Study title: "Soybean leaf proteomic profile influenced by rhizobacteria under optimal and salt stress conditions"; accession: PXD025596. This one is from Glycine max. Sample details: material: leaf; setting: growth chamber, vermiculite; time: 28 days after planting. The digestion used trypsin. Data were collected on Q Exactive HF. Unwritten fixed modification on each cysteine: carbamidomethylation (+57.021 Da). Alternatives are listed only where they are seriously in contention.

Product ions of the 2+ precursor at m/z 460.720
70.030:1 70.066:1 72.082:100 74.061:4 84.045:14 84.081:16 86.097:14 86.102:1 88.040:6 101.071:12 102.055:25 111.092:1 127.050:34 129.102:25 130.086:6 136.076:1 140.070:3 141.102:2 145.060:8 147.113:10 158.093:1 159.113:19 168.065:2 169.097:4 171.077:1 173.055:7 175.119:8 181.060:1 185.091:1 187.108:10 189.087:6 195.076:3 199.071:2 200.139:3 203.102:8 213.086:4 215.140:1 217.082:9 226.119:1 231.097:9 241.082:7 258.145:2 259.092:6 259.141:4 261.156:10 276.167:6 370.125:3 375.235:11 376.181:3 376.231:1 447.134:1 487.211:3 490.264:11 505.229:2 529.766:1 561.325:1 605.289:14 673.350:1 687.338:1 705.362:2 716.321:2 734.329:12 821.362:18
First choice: VSEDDVTR
How sure: 0.99
Alternative assignments: none
PTMs: none
Molecular formula: C36H61N11O17
Monoisotopic mass: 919.4247 Da
Intensity explained: 57%
Cleavages seen: 7 of 7
Observed mass: 919.425 Da
Order not fixed by the main ion series: none
Fragment assignments: 175.119 (y1), 276.167 (y2), 375.235 (y3), 490.264 (y4), 605.289 (y5), 734.329 (y6), 821.362 (y7), 187.108 (b2), 158.093 (y1-17), 259.141 (y2-17), 716.321 (y6-18), 169.097 (b2-18), 159.113 (a2), 189.087 (internal SE-28), 199.071 (internal SE-18), 217.082 (internal SE), 447.134 (internal SEDD), 72.082 (Imm-V), 74.061 (Imm-T), 84.045 (Imm-E-18), 88.040 (Imm-D), 102.055 (Imm-E)